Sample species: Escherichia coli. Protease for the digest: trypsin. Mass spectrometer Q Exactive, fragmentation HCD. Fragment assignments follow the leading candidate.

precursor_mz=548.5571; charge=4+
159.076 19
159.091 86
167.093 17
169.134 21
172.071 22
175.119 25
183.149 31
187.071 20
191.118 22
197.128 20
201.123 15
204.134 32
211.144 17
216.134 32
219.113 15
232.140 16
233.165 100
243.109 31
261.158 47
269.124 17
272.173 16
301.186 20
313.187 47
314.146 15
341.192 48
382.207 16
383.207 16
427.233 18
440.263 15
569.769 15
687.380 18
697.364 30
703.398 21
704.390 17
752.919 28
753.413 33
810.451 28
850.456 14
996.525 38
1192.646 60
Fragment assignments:
mz,ion
204.134,y2
341.192,y3
440.263,y4
697.364,y6
810.451,y7
996.525,y8
1192.646,y10
704.390,y12++
752.919,y13++
261.158,b2
687.380,b7
233.165,a2
169.134,PV-CO internal
172.071,GN internal
183.149,LP-CO internal
191.118,FA-CO internal
197.128,PV internal
211.144,LP internal
216.134,SK internal
219.113,FA internal
243.109,AGN internal
313.187,PSK internal
314.146,AAGN internal
382.207,GNLP internal
383.207,PVW internal
159.091,Imm-W
Possible sequences:
1. LFAAGNLPSKPVWLEQVHGK (confidence 0.99)
Elemental formula: C103H159N27O26; Precursor error: +2.0 ppm; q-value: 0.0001; Organism: Escherichia coli; Measured neutral mass: 2190.199 Da